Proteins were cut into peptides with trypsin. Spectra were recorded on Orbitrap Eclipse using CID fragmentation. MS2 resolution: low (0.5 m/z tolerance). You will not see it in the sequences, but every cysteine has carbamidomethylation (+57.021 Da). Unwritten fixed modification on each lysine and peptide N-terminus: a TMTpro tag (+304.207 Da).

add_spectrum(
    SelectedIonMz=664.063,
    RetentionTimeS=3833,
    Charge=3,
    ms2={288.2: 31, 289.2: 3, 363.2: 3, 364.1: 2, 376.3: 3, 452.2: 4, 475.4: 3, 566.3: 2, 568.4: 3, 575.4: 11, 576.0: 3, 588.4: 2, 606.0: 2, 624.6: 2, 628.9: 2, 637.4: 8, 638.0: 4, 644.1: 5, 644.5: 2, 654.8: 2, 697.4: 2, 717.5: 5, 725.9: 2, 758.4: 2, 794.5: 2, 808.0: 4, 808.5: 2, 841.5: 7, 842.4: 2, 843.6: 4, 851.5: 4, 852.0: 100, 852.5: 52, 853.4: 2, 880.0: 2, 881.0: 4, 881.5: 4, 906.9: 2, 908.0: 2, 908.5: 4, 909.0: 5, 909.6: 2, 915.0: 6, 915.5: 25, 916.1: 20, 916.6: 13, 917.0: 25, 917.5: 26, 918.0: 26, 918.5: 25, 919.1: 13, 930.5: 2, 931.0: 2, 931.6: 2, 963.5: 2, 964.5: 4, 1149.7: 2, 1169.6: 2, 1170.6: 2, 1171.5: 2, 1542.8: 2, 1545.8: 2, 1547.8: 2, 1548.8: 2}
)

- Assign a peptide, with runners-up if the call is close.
  AVIEKPFGHDLR (99%)

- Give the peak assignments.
  - 288.2: y2
- 376.3: b1
- 475.4: b2
- 575.4: b5^2+
- 637.4: y8^2+
- 697.4: b7^2+
- 717.5: b4
- 794.5: b9^2+
- 808.0: y11^2+
- 841.5: y7
- 842.4: y7 isotope
- 852.0: b10^2+
- 908.5: b11^2+

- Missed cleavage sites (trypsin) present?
  Zero missed sites.